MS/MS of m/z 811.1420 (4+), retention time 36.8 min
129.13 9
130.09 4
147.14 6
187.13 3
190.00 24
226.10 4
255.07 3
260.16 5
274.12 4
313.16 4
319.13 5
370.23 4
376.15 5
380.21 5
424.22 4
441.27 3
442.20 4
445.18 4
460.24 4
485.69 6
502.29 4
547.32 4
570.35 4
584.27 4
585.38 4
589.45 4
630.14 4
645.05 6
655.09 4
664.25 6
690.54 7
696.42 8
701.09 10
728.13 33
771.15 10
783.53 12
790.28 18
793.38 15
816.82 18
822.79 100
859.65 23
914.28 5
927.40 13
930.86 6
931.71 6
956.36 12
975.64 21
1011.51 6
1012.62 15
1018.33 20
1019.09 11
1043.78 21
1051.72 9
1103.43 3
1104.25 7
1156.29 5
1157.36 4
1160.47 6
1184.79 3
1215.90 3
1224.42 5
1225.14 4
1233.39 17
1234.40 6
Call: [Acetyl]-M[Oxidation]EGSGEQPGPQPQHPGDHRIRDGDFVVLK
Match confidence: 90%
Not ruled out: n/a
Modifications: acetylation on the N-terminus and oxidation on M1
Elemental formula: C138H213N43O46S
Theoretical neutral mass: 3240.5371 Da
Explained intensity: 51%
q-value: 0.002
Order taken from the database: G5-P8, P10-Q11, P12-D17, H18-V27
Peak labels:
129.13 9 y(1)-18
130.09 4 none
147.14 6 y(1)
187.13 3 none
190.00 24 b(1)
226.10 4 none
255.07 3 none
260.16 5 y(2)
274.12 4 none
313.16 4 none
319.13 5 b(2)
370.23 4 none
376.15 5 b(3)
380.21 5 none
424.22 4 none
441.27 3 y(4)-17
442.20 4 none
445.18 4 b(4)-18
460.24 4 none
485.69 6 none
502.29 4 none
547.32 4 none
570.35 4 none
584.27 4 none
585.38 4 none
589.45 4 none
630.14 4 none
645.05 6 none
655.09 4 none
664.25 6 none
690.54 7 none
696.42 8 y(18)^3+
701.09 10 none
728.13 33 y(12)^2+
771.15 10 y(20)^3+
783.53 12 none
790.28 18 y(21)^3+
793.38 15 none
816.82 18 none
822.79 100 y(22)^3+ or b(22)^3+
859.65 23 none
914.28 5 b(9)-17
927.40 13 y(25)^3+
930.86 6 none
931.71 6 none
956.36 12 none
975.64 21 none
1011.51 6 none
1012.62 15 none
1018.33 20 y(28)^3+
1019.09 11 none
1043.78 21 y(18)^2+
1051.72 9 none
1103.43 3 none
1104.25 7 none
1156.29 5 none
1157.36 4 none
1160.47 6 none
1184.79 3 y(21)^2+
1215.90 3 none
1224.42 5 none
1225.14 4 none
1233.39 17 y(22)^2+ or b(22)^2+
1234.40 6 none

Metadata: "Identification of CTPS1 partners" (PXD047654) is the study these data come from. Organism: Homo sapiens. Sample conditions: strain: HEK293T; material: cells; extract: GFP-Trap immunoprecipitate, on-bead tryptic digest. Cleaved with trypsin. The spectra come from Orbitrap Fusion, and fragmentation was by HCD. Fragment m/z values are accurate only to about 0.5.